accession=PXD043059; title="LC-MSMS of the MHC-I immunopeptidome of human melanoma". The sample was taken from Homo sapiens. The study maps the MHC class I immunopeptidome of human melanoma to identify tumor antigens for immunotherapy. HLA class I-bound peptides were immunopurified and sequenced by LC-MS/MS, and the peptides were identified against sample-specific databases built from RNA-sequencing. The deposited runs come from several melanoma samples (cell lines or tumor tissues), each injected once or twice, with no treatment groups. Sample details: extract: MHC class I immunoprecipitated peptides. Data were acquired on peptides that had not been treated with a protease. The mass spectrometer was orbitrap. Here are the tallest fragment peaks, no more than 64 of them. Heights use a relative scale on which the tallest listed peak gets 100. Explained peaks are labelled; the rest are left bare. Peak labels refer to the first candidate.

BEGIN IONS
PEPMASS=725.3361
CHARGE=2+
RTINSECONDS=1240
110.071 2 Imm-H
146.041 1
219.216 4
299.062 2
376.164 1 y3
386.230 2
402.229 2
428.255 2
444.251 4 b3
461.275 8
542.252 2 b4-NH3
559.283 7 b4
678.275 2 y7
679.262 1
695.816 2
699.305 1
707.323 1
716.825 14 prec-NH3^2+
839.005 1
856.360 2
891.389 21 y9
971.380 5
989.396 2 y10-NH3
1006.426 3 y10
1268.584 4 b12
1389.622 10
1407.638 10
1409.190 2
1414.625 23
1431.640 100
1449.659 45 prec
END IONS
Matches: {"RMRDGRGMGGHGY": 0.90}
Modified residues: none; Monoisotopic mass: 1448.6514 Da; Precursor mass error: +4.3 ppm; Intensity explained: 37%; Backbone bonds with an ion: 5 of 12; Protein: Heterogeneous nuclear ribonucleoprotein H3 (HNRNPH3, P31942); Neutral mass: 1448.658 Da